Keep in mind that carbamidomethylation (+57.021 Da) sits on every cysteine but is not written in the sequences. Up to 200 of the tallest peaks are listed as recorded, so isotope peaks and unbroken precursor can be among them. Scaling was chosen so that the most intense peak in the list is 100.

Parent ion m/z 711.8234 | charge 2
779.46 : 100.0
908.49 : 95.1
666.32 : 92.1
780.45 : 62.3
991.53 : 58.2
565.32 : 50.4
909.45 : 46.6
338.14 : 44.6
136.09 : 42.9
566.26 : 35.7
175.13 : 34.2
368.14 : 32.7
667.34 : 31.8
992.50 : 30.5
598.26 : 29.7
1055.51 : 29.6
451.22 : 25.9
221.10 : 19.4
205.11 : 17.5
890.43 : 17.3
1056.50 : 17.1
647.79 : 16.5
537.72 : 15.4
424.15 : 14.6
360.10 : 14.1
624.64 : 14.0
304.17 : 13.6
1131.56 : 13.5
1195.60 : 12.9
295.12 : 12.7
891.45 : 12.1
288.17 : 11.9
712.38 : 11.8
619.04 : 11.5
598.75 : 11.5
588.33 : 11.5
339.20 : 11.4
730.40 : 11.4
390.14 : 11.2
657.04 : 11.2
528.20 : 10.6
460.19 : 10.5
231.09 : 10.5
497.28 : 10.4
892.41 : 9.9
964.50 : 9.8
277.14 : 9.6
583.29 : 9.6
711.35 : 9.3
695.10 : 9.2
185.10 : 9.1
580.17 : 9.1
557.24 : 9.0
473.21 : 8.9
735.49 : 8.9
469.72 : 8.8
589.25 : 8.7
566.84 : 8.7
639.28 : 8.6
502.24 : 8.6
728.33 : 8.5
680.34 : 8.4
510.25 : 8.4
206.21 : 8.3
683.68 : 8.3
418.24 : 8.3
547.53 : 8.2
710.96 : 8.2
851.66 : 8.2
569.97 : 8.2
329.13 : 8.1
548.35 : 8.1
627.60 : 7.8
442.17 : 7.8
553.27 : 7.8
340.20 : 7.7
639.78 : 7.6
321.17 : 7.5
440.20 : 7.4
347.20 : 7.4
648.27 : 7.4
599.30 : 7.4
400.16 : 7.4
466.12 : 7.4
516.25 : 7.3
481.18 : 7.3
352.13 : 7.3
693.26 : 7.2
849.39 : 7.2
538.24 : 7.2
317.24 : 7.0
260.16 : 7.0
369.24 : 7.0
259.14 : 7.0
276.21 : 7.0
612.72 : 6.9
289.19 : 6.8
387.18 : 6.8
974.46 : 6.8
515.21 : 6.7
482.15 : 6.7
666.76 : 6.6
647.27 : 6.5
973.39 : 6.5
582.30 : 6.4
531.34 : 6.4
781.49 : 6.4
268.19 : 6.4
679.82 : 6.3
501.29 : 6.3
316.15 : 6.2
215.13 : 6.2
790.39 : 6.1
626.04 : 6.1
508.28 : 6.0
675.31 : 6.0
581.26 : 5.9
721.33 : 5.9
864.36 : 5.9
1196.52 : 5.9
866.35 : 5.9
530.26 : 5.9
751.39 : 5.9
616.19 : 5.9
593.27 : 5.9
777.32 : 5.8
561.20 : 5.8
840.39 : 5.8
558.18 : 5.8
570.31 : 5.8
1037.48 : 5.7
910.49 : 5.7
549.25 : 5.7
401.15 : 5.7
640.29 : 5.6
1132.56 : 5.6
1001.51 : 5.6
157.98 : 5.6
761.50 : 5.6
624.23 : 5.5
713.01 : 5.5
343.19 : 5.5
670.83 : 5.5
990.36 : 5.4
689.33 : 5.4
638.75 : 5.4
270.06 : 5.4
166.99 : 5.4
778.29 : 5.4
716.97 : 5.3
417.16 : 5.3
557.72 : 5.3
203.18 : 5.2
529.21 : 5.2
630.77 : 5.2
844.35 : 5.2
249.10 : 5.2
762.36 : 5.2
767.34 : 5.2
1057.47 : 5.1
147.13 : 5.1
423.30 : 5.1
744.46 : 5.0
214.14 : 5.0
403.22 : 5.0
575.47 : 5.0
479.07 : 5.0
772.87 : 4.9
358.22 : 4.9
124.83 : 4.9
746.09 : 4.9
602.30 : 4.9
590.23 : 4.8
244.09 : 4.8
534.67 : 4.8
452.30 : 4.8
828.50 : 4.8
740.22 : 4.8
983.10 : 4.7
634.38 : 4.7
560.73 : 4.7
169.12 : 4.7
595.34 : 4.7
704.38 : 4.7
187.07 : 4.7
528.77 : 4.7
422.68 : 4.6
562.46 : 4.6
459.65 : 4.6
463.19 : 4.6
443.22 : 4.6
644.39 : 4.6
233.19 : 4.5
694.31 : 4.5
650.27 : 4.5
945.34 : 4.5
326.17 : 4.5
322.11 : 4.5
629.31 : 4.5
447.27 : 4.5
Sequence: YGM[Oxidation]M[Oxidation]ELTNLYR
Confidence: confident, 99%
Modifications: oxidation on M3 and oxidation on M4
Formula: C61H95N15O20S2
Precursor mass error: +0.2 ppm
Matched intensity: 32%
Bonds covered: 9 of 10
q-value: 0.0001
Measured neutral mass: 1421.632 Da
Peak labels:
- 779.46: y6
- 908.49: y7
- 666.32: y5
- 780.45: y6 M+1
- 565.32: y4
- 909.45: y7 M+1
- 338.14: y2
- 175.13: y1
- 368.14: b3
- 1055.51: y8
- 451.22: y3
- 221.10: b2
- 890.43: y7-H2O
- 1056.50: y8 M+1
- 321.17: y2-NH3
- 369.24: b3 M+1
- 515.21: b4
- 1037.48: y8-H2O
- 203.18: b2-H2O
- 452.30: y3 M+1

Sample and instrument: Sample source (organism): Trichodesmium erythraeum IMS101. Conditions of this sample: strain: IMS101. Enzymatic digestion was performed using trypsin. Spectra from Orbitrap Fusion. Low-resolution MS/MS; allow 0.5 m/z on fragment masses.